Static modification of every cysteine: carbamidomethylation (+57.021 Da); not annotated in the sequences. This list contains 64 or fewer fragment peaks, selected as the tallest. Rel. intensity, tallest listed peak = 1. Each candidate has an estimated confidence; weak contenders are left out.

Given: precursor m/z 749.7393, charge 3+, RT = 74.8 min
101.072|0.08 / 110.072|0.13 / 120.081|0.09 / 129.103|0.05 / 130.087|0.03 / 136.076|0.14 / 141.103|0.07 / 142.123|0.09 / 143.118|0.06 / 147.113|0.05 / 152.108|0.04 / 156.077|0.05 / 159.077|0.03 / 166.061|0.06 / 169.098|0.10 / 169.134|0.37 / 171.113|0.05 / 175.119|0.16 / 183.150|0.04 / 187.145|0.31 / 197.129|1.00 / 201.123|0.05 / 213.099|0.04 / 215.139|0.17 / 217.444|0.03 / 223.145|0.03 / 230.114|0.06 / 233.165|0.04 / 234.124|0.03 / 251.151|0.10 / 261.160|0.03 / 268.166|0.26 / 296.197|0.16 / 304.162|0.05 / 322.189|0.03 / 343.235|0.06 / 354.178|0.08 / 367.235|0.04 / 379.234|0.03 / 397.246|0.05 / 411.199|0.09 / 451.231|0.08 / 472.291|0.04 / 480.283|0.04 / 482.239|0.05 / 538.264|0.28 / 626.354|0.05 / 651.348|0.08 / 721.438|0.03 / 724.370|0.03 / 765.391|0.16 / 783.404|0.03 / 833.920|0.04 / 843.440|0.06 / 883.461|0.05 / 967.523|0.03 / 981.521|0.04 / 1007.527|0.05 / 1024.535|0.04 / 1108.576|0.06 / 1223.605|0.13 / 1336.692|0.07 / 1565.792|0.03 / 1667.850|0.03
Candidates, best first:
1. LTAPVVTTQLDTK[GG]NISFER [0.99]
Monoisotopic mass: 2246.1907 Da | Bond coverage: 15 of 18 | Order not fixed by the main ion series: L1-T2, P4-V5, T8-Q9
Ion assignments:
101.072|0.08 "Imm-Q" / 110.072|0.13 "unassigned" / 120.081|0.09 "Imm-F" / 129.103|0.05 "unassigned" / 130.087|0.03 "unassigned" / 136.076|0.14 "unassigned" / 141.103|0.07 "int AP-28" / 142.123|0.09 "unassigned" / 143.118|0.06 "unassigned" / 147.113|0.05 "unassigned" / 152.108|0.04 "unassigned" / 156.077|0.05 "unassigned" / 159.077|0.03 "unassigned" / 166.061|0.06 "unassigned" / 169.098|0.10 "int AP" / 169.134|0.37 "unassigned" / 171.113|0.05 "unassigned" / 175.119|0.16 "y1" / 183.150|0.04 "unassigned" / 187.145|0.31 "a2" / 197.129|1.00 "b2-18" / 201.123|0.05 "int VT" / 213.099|0.04 "unassigned" / 215.139|0.17 "b2" / 217.444|0.03 "unassigned" / 223.145|0.03 "unassigned" / 230.114|0.06 "int TQ" / 233.165|0.04 "unassigned" / 234.124|0.03 "unassigned" / 251.151|0.10 "unassigned" / 261.160|0.03 "unassigned" / 268.166|0.26 "b3-18" / 296.197|0.16 "int PVV" / 304.162|0.05 "y2" / 322.189|0.03 "unassigned" / 343.235|0.06 "unassigned" / 354.178|0.08 "unassigned" / 367.235|0.04 "int APVV" / 379.234|0.03 "unassigned" / 397.246|0.05 "int PVVT" / 411.199|0.09 "unassigned" / 451.231|0.08 "y3" / 472.291|0.04 "unassigned" / 480.283|0.04 "unassigned" / 482.239|0.05 "unassigned" / 538.264|0.28 "y4" / 626.354|0.05 "int PVVTTQ" / 651.348|0.08 "y5" / 721.438|0.03 "unassigned" / 724.370|0.03 "y11-17^2" / 765.391|0.16 "y6" / 783.404|0.03 "y12^2" / 833.920|0.04 "y13^2" / 843.440|0.06 "unassigned" / 883.461|0.05 "y14^2" / 967.523|0.03 "unassigned" / 981.521|0.04 "y16^2" / 1007.527|0.05 "y7" / 1024.535|0.04 "unassigned" / 1108.576|0.06 "y8" / 1223.605|0.13 "y9" / 1336.692|0.07 "y10" / 1565.792|0.03 "y12" / 1667.850|0.03 "unassigned"

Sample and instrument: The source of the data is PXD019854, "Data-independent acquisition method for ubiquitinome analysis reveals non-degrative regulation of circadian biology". Origin (species): Homo sapiens. Sample conditions: strain: U2OS; material: cells; treatment: MG132 (proteasome inhibitor); dose: 10 µM; time: 4 h; medium: DMEM with 10% fetal bovine serum; extract: diGly (K-ε-GG) antibody enrichment; fraction: pool P1. Protease: trypsin. Setup: Q Exactive, HCD.